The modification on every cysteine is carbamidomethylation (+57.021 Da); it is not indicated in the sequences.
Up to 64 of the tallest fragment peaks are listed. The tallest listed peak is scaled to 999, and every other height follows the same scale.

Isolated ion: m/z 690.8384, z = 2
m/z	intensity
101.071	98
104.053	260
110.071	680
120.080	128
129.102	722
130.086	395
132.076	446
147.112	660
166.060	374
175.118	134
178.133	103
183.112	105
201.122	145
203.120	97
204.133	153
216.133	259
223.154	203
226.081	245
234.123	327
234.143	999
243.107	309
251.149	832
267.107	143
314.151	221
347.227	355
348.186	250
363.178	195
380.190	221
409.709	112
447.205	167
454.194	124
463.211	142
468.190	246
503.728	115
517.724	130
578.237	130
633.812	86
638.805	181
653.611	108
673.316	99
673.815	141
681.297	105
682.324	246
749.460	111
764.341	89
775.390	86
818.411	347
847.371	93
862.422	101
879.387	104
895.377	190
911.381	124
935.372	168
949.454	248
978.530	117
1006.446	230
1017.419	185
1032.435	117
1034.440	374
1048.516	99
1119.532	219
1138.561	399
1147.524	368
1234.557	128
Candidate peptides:
  NQCNDRFVLSK - 99%
Protein match: Transketolase (TKTL2, A0A671USA3)
Position in protein: 70-80
Precursor neutral mass: 1379.662 Da
Order not shown by the fragments: N4-D5, R6-F7
Peak labels: 147.11 y1+, 234.14 y2+, 347.23 y3+, 749.46 y6+, 978.53 y8+, 1138.56 y9+, 633.81 y10++, 243.11 b2+, 935.37 b7+, 468.19 b7++, 1034.44 b8+, 517.72 b8++, 1147.52 b9+, 1234.56 b10+, 129.10 y1-H2O+, 130.09 y1-NH3+, 216.13 y2-H2O+, 226.08 b2-NH3+, 1017.42 b8-NH3+, 1006.45 a8+, 1119.53 a9+, 682.32 precursor-NH3++, 101.07 imm Q, 120.08 imm F
Likely co-fragmented peptide: LHETAAM[+15.9949]AAQHSMVDDGSGK (3+, m/z 691.31): 204.13 y2+, 251.15 b2+, 348.19 y4+, 380.19 b3+, 463.21 y5+, 578.24 y6+, 895.38 y9+, 1032.44 y10+

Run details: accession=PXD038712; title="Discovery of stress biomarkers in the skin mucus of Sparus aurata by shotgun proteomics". Source species: Sparus aurata. Proteolytic enzyme: trypsin. Which instrument? Q Exactive.